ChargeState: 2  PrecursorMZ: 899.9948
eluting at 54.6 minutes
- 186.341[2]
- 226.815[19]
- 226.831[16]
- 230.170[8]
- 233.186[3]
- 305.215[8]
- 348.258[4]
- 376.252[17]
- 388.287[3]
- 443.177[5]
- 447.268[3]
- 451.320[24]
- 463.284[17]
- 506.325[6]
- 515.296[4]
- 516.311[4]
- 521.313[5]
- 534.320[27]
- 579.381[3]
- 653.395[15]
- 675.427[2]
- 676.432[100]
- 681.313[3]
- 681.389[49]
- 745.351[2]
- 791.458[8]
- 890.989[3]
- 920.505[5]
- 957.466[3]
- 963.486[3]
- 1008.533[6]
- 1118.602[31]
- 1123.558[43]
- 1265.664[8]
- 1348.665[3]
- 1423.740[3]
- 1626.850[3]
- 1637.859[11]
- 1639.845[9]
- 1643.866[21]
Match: (+304.21)-ASAFPTEDPQK(+304.21)
Est. probability: 99%
Modifications: a TMTpro tag on the N-terminus and a TMTpro tag on K11; Calculated mass: 1797.9758 Da; Precursor mass error: -0.4 ppm; Explained intensity: 76%; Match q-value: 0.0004; Order not shown by the fragments: P5-T6
Peaks accounted for: 305.215 [intact tag], 348.258 [a1], 376.252 [b1], 443.177 [internal PTED], 451.320 [y1], 463.284 [b2], 506.325 [a3], 516.311 [b3-H2O], 534.320 [b3], 579.381 [y2], 653.395 [a4], 676.432 [y3], 681.389 [b4], 791.458 [y4], 890.989 [parent-H2O²⁺], 920.505 [y5], 1008.533 [b7], 1118.602 [y7], 1123.558 [b8], 1265.664 [y8], 1348.665 [b10], 1423.740 [y10]

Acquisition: Digestion: trypsin. The peptides were measured on Orbitrap Fusion Lumos.